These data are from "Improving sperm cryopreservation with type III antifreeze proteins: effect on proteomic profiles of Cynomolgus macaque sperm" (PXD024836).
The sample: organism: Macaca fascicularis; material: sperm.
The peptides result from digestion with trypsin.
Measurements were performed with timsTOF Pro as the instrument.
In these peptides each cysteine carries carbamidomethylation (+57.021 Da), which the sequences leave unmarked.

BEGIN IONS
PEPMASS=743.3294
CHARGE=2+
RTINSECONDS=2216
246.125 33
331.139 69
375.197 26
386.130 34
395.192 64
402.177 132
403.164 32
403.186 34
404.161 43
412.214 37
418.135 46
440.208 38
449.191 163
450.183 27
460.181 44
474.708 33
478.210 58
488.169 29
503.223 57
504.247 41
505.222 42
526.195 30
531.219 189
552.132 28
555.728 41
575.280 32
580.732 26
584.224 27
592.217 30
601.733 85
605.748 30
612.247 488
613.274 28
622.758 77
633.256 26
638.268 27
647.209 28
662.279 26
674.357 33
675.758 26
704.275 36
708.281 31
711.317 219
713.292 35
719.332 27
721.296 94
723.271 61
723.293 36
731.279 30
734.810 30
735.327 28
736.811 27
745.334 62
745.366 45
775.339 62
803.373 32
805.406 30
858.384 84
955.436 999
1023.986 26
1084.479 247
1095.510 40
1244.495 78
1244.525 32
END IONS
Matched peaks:
mz,ion
955.436,y8
612.247,y5
1084.479,y9
711.317,y6
531.219,b5
449.191,y4
402.177,b4
858.384,y7
622.758,y10++
331.139,GLC internal
775.339,b7
503.223,a5
460.181,GLCQ(deam) internal
403.164,LCQ(deam) internal
734.810,p-NH3++
Putative IDs:
1. AGLCQ(deam)PFVYGGCR [confident]
Modified residues: deamidation on Q5 | Bonds covered: 7 of 12 | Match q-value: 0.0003 | Neutral mass: 1484.644 Da | Order taken from the database: A1-L3, G10-R13